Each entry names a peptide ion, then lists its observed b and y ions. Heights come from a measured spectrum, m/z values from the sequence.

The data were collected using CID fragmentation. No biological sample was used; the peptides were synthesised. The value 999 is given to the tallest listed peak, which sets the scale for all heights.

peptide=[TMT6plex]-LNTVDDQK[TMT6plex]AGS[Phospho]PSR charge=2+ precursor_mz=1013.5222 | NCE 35
```text
1. 343.254: 40 = b1+
2. 359.204: 160 = y3+
3. 457.297: 30 = b2+
4. 526.202: 30 = y4+
5. 558.345: 50 = b3+
6. 570.292: 10 = y8++
7. 583.224: 20 = y5+
8. 654.261: 40 = y6+
9. 657.413: 70 = b4+
10. 685.319: 30 = y10++
11. 722.414: 20 = b9++
12. 750.925: 30 = b10++
13. 772.440: 709 = b5+
14. 785.377: 40 = y12++
15. 834.424: 30 = b11++
16. 842.399: 70 = y13++
17. 882.950: 30 = b12++
18. 887.467: 999 = b6+
19. 926.466: 120 = b13++
20. 1139.577: 100 = y8+
21. 1254.604: 390 = y9+
22. 1369.631: 30 = y10+
23. 1372.784: 60 = b8+
24. 1443.821: 60 = b9+
25. 1500.842: 40 = b10+
26. 1569.747: 350 = y12+
27. 1683.790: 20 = y13+
```

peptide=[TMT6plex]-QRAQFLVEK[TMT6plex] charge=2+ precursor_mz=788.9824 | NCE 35
```text
1. 357.216: 21 = b4++
2. 358.229: 85 = b1+
3. 359.239: 42 = y4++
4. 376.276: 999 = y1+
5. 430.751: 42 = b5++
6. 487.293: 170 = b6++
7. 496.803: 96 = y6++
8. 505.318: 489 = y2+
9. 514.330: 202 = b2+
10. 532.321: 11 = y7++
11. 536.827: 74 = b7++
12. 585.367: 223 = b3+
13. 601.348: 340 = b8++
14. 604.387: 319 = y3+
15. 610.372: 266 = y8++
16. 713.426: 202 = b4+
17. 717.471: 414 = y4+
18. 860.494: 223 = b5+
19. 864.539: 202 = y5+
20. 973.578: 202 = b6+
21. 992.598: 149 = y6+
22. 1063.635: 478 = y7+
23. 1072.646: 393 = b7+
24. 1201.689: 946 = b8+
25. 1219.736: 351 = y8+
```

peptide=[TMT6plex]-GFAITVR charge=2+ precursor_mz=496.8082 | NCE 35
```text
1. 175.119: 549 = y1+
2. 274.187: 60 = y2+
3. 287.192: 100 = b1+
4. 375.235: 60 = y3+
5. 434.260: 180 = b2+
6. 505.297: 480 = b3+
7. 559.356: 140 = y5+
8. 618.381: 839 = b4+
9. 706.425: 130 = y6+
10. 719.429: 999 = b5+
11. 818.497: 460 = b6+
```

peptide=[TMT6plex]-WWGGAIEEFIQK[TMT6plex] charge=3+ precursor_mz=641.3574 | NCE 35
```text
1. 309.213: 57 = y3++
2. 376.276: 679 = y1+
3. 382.747: 57 = y4++
4. 447.268: 94 = y5++
5. 504.334: 999 = y2+
6. 511.790: 38 = y6++
7. 568.332: 19 = y7++
8. 602.329: 75 = b2+
9. 603.850: 38 = y8++
10. 617.418: 264 = y3+
11. 659.350: 38 = b3+
12. 716.372: 19 = b4+
13. 753.911: 19 = y11++
14. 764.487: 57 = y4+
15. 787.409: 57 = b5+
16. 893.529: 38 = y5+
17. 900.493: 132 = b6+
18. 1029.536: 38 = b7+
19. 1158.578: 151 = b8+
20. 1305.646: 113 = b9+
```

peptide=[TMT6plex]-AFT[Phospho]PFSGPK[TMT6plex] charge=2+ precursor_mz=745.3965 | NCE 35
```text
1. 301.207: 20 = b1+
2. 376.276: 40 = y1+
3. 448.276: 30 = b2+
4. 473.328: 60 = y2+
5. 530.350: 100 = y3+
6. 617.382: 60 = y4+
7. 629.290: 30 = b3+
8. 861.503: 999 = y6+
9. 873.411: 20 = b5+
10. 1017.464: 20 = b7+
11. 1189.586: 10 = y8+
```

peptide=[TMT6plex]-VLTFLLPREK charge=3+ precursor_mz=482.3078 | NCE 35
```text
1. 265.158: 100 = y4++
2. 321.700: 100 = y5++
3. 378.242: 60 = y6++
4. 432.257: 30 = y3+
5. 442.323: 30 = b2+
6. 451.777: 60 = y7++
7. 502.300: 10 = y8++
8. 529.309: 999 = y4+
9. 543.370: 130 = b3+
10. 585.384: 10 = b8++
11. 642.393: 240 = y5+
12. 649.905: 140 = b9++
13. 690.439: 440 = b4+
14. 755.477: 80 = y6+
15. 803.523: 380 = b5+
16. 916.607: 40 = b6+
```

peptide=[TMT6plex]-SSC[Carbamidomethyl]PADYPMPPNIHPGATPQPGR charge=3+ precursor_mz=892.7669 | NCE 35
```text
1. 329.193: 20 = y3+
2. 404.234: 20 = b2+
3. 440.735: 20 = y9++
4. 509.265: 50 = y10++
5. 554.305: 80 = y5+
6. 564.265: 70 = b3+
7. 622.828: 20 = y12++
8. 655.352: 50 = y6+
9. 661.318: 10 = b4+
10. 671.355: 50 = y13++
11. 719.881: 999 = y14++
12. 726.389: 30 = y7+
13. 732.355: 30 = b5+
14. 783.411: 60 = y8+
15. 785.401: 50 = y15++
16. 833.928: 90 = y16++
17. 847.382: 599 = b6+
18. 880.464: 390 = y9+
19. 898.919: 50 = b14++
20. 915.459: 490 = y17++
21. 947.445: 110 = b15++
22. 972.973: 30 = y18++
23. 1008.491: 20 = y19++
24. 1010.445: 230 = b7+
25. 1011.474: 130 = b17++
26. 1017.522: 170 = y10+
27. 1057.018: 20 = y20++
28. 1061.998: 50 = b18++
29. 1107.498: 30 = b8+
30. 1110.524: 20 = b19++
31. 1130.607: 30 = y11+
32. 1137.033: 10 = y21++
33. 1174.554: 50 = b20++
34. 1180.549: 20 = y22++
35. 1223.080: 60 = b21++
36. 1238.538: 430 = b9+
37. 1244.649: 10 = y12+
38. 1251.591: 30 = b22++
39. 1341.702: 70 = y13+
40. 1438.755: 110 = y14+
41. 1546.687: 10 = b12+
42. 1569.795: 20 = y15+
43. 1659.771: 40 = b13+
44. 1666.848: 10 = y16+
```